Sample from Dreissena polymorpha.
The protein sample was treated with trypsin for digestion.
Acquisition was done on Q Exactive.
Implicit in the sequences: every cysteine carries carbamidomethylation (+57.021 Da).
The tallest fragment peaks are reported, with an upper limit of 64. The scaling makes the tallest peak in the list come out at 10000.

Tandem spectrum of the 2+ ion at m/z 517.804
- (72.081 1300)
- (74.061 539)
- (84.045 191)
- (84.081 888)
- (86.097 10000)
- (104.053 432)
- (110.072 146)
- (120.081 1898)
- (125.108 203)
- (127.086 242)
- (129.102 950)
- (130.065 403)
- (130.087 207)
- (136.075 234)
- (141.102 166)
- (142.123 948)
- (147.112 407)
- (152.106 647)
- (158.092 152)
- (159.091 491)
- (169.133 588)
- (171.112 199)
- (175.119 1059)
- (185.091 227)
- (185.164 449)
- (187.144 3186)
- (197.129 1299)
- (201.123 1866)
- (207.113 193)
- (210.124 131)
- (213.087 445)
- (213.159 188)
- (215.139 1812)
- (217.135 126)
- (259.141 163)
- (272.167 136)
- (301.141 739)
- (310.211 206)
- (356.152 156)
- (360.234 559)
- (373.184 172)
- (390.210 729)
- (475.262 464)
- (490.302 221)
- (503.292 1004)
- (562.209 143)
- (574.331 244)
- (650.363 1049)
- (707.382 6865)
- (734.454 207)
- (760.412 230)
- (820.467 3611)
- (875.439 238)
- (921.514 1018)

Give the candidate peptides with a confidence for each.
LTIGFLNTR
Posterior probability: 0.99

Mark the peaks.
{"y1": 175.119, "y3": 390.210, "y4": 503.292, "y5": 650.363, "y6": 707.382, "y7": 820.467, "y8": 921.514, "b2": 215.139, "y1-NH3": 158.092, "y2-NH3": 259.141, "y3-NH3": 373.184, "b2-H2O": 197.129, "b3-H2O": 310.211, "a2": 187.144, "internal IG": 171.112, "Imm-T": 74.061, "Imm-L/I": 86.097, "Imm-F": 120.081}